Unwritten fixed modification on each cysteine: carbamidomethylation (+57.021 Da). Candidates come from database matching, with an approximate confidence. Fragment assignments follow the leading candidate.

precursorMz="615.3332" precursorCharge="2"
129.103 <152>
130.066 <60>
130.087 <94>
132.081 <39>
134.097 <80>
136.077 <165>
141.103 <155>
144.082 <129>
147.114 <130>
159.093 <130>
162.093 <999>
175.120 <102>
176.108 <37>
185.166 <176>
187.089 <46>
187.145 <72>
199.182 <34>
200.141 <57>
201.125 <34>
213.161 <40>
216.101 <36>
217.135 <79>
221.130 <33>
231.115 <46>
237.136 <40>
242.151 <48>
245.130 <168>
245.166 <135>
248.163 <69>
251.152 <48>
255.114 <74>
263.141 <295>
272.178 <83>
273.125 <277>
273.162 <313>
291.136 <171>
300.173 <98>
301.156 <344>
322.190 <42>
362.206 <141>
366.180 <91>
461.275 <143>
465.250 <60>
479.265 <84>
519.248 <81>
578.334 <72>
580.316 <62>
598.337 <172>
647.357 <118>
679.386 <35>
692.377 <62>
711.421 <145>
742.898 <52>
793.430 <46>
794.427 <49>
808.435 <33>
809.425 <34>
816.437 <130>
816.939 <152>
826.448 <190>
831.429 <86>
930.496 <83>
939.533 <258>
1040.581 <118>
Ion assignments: 147.114: y1; 248.163: y2; 362.206: y3; 461.275: y4; 598.337: y5; 711.421: y6; 826.448: y7; 939.533: y8; 1040.581: y9; 291.136: b2; 519.248: b4; 129.103: y1-H2O; 130.087: y1-NH3; 808.435: y7-H2O; 809.425: y7-NH3; 273.125: b2-H2O; 162.093: a1; 263.141: a2; 216.101: int. NT; 237.136: int. HV; 251.152: int. LH; 366.180: int. DLH; 465.250: int. DLHV; 479.265: int. LDLH
Peptide: [Acetyl]-FTLDLHVNTK [probable]
Mods: acetylation on the N-terminus
Bond coverage: 9 of 9
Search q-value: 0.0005
Precursor neutral mass: 1228.652 Da

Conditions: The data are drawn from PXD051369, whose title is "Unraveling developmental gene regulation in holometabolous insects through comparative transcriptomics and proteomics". Organism: Bombyx mori. Experimental condition: material: whole animal; time: egg, freshly laid (white); stage: egg. Digestion protease: trypsin. The instrument was Orbitrap Exploris 480, and the fragmentation method was HCD.